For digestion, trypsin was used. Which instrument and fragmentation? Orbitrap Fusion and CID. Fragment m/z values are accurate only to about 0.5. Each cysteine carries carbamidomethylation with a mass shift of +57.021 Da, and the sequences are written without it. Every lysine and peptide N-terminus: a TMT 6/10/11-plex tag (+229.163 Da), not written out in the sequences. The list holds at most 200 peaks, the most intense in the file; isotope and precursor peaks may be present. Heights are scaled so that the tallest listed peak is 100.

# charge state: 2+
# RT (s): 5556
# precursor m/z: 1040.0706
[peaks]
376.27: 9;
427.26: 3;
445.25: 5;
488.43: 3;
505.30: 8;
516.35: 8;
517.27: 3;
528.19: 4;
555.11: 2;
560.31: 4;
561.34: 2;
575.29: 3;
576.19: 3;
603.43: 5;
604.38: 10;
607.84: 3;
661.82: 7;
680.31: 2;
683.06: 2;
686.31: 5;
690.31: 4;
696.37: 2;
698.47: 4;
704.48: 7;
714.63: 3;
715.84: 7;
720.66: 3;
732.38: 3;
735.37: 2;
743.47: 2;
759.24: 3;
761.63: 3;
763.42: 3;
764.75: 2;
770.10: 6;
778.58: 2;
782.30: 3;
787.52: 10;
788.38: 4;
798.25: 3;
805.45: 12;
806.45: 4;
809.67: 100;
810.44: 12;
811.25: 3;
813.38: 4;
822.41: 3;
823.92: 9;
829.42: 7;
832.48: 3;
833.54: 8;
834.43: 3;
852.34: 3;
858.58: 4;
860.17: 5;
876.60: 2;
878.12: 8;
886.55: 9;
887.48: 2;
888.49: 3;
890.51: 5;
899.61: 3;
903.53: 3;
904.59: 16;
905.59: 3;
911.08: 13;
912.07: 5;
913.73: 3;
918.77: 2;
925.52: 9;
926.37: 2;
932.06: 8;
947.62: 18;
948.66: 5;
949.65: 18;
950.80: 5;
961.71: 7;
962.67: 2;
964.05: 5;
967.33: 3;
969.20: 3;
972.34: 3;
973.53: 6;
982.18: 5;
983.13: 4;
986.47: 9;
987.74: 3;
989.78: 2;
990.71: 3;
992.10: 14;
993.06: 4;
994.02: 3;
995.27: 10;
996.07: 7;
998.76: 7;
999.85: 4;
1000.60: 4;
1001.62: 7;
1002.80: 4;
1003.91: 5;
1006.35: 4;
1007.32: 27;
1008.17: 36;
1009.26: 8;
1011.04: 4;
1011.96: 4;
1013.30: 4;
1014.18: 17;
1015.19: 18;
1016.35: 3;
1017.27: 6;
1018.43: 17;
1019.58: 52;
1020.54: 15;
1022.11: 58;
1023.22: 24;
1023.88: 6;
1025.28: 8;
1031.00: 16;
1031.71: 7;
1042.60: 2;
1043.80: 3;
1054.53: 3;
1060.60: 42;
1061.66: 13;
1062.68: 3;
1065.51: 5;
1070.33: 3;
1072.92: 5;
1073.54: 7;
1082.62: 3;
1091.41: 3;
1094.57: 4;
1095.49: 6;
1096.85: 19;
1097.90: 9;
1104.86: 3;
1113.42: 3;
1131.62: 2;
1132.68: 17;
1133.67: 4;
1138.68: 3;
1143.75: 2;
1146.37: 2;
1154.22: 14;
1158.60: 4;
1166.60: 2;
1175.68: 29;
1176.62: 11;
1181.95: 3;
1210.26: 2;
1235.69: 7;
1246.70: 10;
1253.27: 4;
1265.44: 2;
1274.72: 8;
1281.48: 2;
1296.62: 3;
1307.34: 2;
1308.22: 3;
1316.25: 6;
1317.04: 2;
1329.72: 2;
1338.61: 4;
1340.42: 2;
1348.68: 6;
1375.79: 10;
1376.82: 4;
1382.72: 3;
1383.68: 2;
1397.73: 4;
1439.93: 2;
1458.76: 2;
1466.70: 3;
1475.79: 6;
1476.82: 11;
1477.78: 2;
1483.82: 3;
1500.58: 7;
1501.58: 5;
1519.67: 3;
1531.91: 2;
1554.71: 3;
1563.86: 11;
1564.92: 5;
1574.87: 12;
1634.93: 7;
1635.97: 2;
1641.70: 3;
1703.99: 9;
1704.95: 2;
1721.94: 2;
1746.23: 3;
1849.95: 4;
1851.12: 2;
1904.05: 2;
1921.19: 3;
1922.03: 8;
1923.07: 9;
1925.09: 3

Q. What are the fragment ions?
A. b8 (1019.58), y7 (1060.60), y8 (1175.68), y6 (947.62), b9 (1132.68), precursor-18^2+ (1031.00), b7 (904.59), b8 13C (1020.54), y7 13C (1061.66), b13 (1574.87), b6 (805.45), y12 (1563.86), y8 13C (1176.62), y11 (1476.82), y10 (1375.79), b10 (1246.70), b6-18 (787.52), y3 (604.38), b14 (1703.99), b7-18 (886.55), y1 (376.27), y2 (505.30), y5 (833.54), y9 (1274.72), b3 (516.35), y13 (1634.93), b5 (704.48), b8-18 (1001.62), b12 (1475.79), b2 (445.25), b5-18 (686.31), y12 13C (1564.92), b4 (603.43), y6 13C (948.66), b6 13C (806.45), b9 13C (1133.67), b8-18 13C (1002.80), y10 13C (1376.82), y5 13C (834.43), b2-18 (427.26), b3 13C (517.27), b7 13C (905.59), y11 13C (1477.78), b11-18 (1329.72), b14 13C (1704.95), y13 13C (1635.97)

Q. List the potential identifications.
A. SQASTTVDINTQVEK (confidence 99%)